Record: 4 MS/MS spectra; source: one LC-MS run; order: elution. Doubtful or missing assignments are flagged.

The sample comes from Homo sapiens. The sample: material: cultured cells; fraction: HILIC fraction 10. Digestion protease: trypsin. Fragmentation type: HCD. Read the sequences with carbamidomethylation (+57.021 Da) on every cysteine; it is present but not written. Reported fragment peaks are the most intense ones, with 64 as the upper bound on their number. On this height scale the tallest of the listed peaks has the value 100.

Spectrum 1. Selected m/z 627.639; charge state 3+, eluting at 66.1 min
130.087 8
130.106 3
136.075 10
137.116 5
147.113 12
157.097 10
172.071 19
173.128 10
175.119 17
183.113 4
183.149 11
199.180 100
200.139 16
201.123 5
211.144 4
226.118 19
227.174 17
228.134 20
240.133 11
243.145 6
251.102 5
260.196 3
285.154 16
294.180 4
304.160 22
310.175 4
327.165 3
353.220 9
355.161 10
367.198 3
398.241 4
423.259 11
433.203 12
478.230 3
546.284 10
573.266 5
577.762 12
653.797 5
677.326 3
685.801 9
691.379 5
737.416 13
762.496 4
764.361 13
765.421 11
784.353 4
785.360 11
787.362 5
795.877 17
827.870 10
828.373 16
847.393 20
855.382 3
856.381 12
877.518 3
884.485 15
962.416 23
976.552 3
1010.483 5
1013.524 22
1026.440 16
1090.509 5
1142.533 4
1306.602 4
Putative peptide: LIGNLSEKDM[Oxidation]SMLEER (firm, 99%)
Calculated mass: 1879.9019 Da; Bonds covered: 11 of 15; Protein match: Cytoskeleton-associated protein 5 (CKAP5, Q14008); Taxon: Homo sapiens
Peak identities: y1+ at 175.119 | a2+ at 199.180 | b2+ at 227.174 | internal IGN at 285.154 | y2+ at 304.160 | b4+ at 398.241 | y3+ at 433.203 | y4+ at 546.284 | y9++ at 577.762 | y11-CH4SO++ at 653.797 | y5+ at 677.326 | y11++ at 685.801 | y6+ at 764.361 | y14-CH4SO++ at 795.877 | y14++ at 827.870 | y14++ M+1 at 828.373 | y7-CH4SO+ at 847.393 | y8-CH4SO+ at 962.416 | y8+ at 1026.440

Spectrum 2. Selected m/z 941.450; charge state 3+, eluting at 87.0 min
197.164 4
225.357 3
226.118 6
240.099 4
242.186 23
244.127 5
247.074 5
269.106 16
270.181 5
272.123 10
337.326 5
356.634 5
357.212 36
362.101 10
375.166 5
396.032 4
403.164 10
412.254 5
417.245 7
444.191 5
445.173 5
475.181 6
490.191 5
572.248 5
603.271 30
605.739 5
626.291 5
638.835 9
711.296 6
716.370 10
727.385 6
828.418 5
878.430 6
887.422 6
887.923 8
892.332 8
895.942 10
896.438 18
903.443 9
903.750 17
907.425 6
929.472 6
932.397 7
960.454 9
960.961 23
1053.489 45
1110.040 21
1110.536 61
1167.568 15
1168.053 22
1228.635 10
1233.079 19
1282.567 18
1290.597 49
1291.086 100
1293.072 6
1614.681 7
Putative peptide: IKDMDLWEQQEEERITTMQLER selected as M+1 (fair, 70%); else IKDMDLWEQ[Deamidated]QEEERITTMQLER (speculative, 10%); else IKDMDLWEQQ[Deamidated]EEERITTMQLER (speculative, 10%)
Protein match: Eukaryotic translation initiation factor 3 subunit A (EIF3A, Q14152); Taxon: Homo sapiens
Peak identities under the best match: b2+ at 242.186 | b3+ at 357.212 | internal DMD at 362.101 | internal KDM at 375.166 | y3+ at 417.245 | internal DMDL at 475.181 | internal WEQQ at 572.248 | b5+ at 603.271 | y10++ at 638.835 | b6+ at 716.370 | y7+ at 878.430 | y14-NH3++ at 887.422 | y14-NH3++ M+1 at 887.923 | y14++ at 895.942 | y14++ M+1 at 896.438 | y15++ at 960.454 | y15++ M+1 at 960.961 | y16++ at 1053.489 | y17++ at 1110.040 | y17++ M+1 at 1110.536 | y18++ at 1167.568 | y19++ at 1233.079 | y20++ at 1290.597

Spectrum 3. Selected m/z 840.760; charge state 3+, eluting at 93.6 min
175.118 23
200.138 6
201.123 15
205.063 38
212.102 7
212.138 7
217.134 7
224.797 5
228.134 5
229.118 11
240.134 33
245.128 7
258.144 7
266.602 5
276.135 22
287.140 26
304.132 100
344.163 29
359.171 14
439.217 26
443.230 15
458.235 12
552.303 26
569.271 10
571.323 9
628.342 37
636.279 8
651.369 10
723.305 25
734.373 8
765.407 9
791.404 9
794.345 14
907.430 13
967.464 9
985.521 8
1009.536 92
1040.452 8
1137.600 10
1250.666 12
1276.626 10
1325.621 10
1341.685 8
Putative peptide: M[Oxidation]GVVECAKHELLQPFNVLYEK (good, 90%)
Calculated mass: 2519.2553 Da; Bonds covered: 9 of 20; Protein match: Proliferation-associated protein 2G4 (PA2G4, Q9UQ80); Taxon: Homo sapiens
Peak identities: internal AK at 200.138 | internal VE-CO at 201.123 | b2+ at 205.063 | internal PF-CO at 217.134 | internal VE at 229.118 | b3-CH4SO+ at 240.134 | internal PF at 245.128 | y2-H2O+ at 258.144 | a3+ at 276.135 | b3+ at 304.132 | internal PFN at 359.171 | y3+ at 439.217 | internal PFNV at 458.235 | y4+ at 552.303 | internal PFNVL at 571.323 | y5+ at 651.369 | y6+ at 765.407 | y8+ at 1009.536 | y9+ at 1137.600 | y10+ at 1250.666

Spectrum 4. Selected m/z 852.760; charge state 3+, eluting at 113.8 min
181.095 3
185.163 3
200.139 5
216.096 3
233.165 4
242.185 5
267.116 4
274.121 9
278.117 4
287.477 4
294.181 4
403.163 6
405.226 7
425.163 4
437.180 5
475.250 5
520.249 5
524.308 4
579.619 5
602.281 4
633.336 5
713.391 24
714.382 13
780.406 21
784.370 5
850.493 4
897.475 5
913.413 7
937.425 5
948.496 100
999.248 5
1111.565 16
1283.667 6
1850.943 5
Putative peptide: LKQPSEVELEEYYPAFLDMVR (good, 90%)
Calculated mass: 2555.2618 Da; Bonds covered: 7 of 20; Protein match: Paired amphipathic helix protein Sin3b (SIN3B, O75182); Taxon: Homo sapiens
Peak identities: b2+ at 242.185 | y3+ at 405.226 | y4+ at 520.249 | y5+ at 633.336 | y6+ at 780.406 | y8+ at 948.496 | y9+ at 1111.565